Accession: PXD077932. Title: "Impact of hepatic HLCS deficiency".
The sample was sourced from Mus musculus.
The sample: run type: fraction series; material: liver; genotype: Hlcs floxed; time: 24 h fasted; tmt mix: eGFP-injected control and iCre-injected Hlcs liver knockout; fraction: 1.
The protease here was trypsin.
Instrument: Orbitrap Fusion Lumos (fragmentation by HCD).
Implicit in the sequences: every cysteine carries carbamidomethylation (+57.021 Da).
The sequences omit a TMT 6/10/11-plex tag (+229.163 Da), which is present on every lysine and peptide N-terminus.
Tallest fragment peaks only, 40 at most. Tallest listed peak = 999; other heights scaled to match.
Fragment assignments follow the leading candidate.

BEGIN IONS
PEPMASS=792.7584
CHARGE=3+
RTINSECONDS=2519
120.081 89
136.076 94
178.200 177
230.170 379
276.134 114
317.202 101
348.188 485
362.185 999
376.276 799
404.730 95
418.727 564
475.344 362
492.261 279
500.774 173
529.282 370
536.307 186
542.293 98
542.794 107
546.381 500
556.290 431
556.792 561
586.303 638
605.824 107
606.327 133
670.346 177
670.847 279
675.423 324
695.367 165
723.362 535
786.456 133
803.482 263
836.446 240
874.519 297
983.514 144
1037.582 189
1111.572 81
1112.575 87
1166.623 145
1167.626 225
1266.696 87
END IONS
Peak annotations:
120.081 → immonium F
136.076 → immonium Y
230.170 → intact tag
276.134 → internal FQ
317.202 → b1
362.185 → b5^2+
376.276 → y1
418.727 → b6^2+
475.344 → y2
492.261 → b7^2+
529.282 → b3
546.381 → y3
556.290 → b8^2+
556.792 → b8^2+ iso1
586.303 → b4
605.824 → b9^2+
606.327 → b9^2+ iso1
670.346 → b10^2+
670.847 → b10^2+ iso1
675.423 → y4
695.367 → a5
723.362 → b5
786.456 → y5-17
803.482 → y5
836.446 → b6
874.519 → y6
983.514 → b7
1037.582 → y7
1111.572 → b8
1112.575 → b8 iso1
1166.623 → y8
Suggested sequence: SPDGHLFQVEYAQEAVK (near certain, 99%)
Chemical formula: C102[13C]8H168N24[15N]2O32
Calculated mass: 2375.2527 Da
Intensity explained: 85%
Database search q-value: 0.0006
Residues whose order the peaks leave open: P2-D3